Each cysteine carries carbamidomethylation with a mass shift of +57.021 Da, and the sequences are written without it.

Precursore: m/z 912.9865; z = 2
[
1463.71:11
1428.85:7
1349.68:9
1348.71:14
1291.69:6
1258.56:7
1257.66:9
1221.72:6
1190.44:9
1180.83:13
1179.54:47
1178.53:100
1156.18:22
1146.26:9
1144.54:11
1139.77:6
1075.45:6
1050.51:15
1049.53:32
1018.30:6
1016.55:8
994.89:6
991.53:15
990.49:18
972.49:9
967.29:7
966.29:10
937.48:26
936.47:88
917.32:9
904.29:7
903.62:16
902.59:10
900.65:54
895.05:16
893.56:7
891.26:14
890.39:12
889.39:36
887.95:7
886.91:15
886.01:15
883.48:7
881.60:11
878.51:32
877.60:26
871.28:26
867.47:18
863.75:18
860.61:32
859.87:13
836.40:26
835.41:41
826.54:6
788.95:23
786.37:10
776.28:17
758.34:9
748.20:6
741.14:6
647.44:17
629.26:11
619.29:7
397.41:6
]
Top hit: TFLDGIEITPEVLYSK
Assignment confidence: secure, 99%
Runners-up: none in contention
Elemental formula: C85H133N17O27 | Calculated mass: 1823.9557 Da | Mass error: +1.5 ppm | Intensity explained: 51% | Bonds covered: 9 of 15
Ion assignments:
[
1463.71:11 y13
1428.85:7 b13
1349.68:9 y12+i
1348.71:14 y12
1291.69:6 y11
1258.56:7 ?
1257.66:9 ?
1221.72:6 ?
1190.44:9 ?
1180.83:13 ?
1179.54:47 y10+i
1178.53:100 y10
1156.18:22 ?
1146.26:9 ?
1144.54:11 ?
1139.77:6 ?
1075.45:6 ?
1050.51:15 y9+i
1049.53:32 y9
1018.30:6 ?
1016.55:8 ?
994.89:6 ?
991.53:15 ?
990.49:18 b9
972.49:9 b9-H2O
967.29:7 ?
966.29:10 ?
937.48:26 y8+i
936.47:88 y8
917.32:9 ?
904.29:7 ?
903.62:16 ?
902.59:10 ?
900.65:54 ?
895.05:16 ?
893.56:7 ?
891.26:14 ?
890.39:12 b8+i
889.39:36 b8
887.95:7 ?
886.91:15 ?
886.01:15 ?
883.48:7 ?
881.60:11 ?
878.51:32 ?
877.60:26 ?
871.28:26 ?
867.47:18 ?
863.75:18 ?
860.61:32 ?
859.87:13 ?
836.40:26 y7+i
835.41:41 y7
826.54:6 ?
788.95:23 y14^2
786.37:10 ?
776.28:17 b7
758.34:9 b7-H2O
748.20:6 a7
741.14:6 ?
647.44:17 ?
629.26:11 b6-H2O
619.29:7 a6
397.41:6 ?
]

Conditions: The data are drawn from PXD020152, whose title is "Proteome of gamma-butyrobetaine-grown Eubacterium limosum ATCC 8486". Sample origin: Eubacterium limosum. Recorded for this sample: strain: ATCC 8486; genome: CP019962.1; material: cells; treatment: gamma-butyrobetaine as growth substrate; dose: 50 mM; medium: defined anaerobic low salt medium. The digest was prepared with trypsin. Mass spectrometer: Orbitrap Fusion. Fragments were measured at unit resolution, so match them within 0.5 m/z.